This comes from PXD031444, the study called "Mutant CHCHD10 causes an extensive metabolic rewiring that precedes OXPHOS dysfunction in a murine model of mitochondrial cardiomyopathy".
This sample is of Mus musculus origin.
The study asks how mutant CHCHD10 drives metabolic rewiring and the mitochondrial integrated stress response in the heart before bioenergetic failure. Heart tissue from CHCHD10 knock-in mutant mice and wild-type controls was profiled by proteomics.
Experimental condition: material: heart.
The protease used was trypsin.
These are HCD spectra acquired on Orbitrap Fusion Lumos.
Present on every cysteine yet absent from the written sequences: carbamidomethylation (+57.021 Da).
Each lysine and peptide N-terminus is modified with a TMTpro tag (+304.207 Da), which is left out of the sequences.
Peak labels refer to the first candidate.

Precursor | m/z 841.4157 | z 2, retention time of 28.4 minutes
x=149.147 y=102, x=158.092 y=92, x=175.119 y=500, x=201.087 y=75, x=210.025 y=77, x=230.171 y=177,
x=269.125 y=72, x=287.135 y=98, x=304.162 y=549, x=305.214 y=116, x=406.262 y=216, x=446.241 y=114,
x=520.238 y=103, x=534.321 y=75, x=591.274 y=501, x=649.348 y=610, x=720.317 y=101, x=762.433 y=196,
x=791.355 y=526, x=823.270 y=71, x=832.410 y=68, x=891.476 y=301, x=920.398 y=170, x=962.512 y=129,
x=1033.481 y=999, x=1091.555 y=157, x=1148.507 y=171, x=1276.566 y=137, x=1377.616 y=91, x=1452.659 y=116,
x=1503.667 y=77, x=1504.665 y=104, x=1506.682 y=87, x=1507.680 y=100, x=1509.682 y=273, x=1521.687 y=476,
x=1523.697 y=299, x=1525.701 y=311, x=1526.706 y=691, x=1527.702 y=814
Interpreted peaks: 175.119 (y1 +R), 304.162 (y2 +E), 520.238 (y4 +SE), 591.274 (y5 +A), 720.317 (y6 +E), 791.355 (y7 +A), 920.398 (y8 +E), 1033.481 (y9 +I), 1148.507 (y10 +D), 1276.566 (y11 +Q), 406.262 (b1 +T), 534.321 (b2 +Q), 649.348 (b3 +D), 762.433 (b4 +I), 891.476 (b5 +E), 962.512 (b6 +A), 1091.555 (b7 +E), 158.092 (y1-NH3), 287.135 (y2-NH3), 832.410 (precursor-H2O(2+)), 201.087 (internal EA), 305.214 (whole tag)
Proposed sequence: TQDIEAEASEER
Reliability: very high
Other contenders: none found
Mods: only the fixed ones; Molecular formula: C62[13C]7H113N17[15N]2O29; Calculated monoisotopic mass: 1680.8127 Da; Precursor error: +2.5 ppm; Share of listed intensity explained: 59%; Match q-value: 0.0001; Precursor neutral mass: 1680.817 Da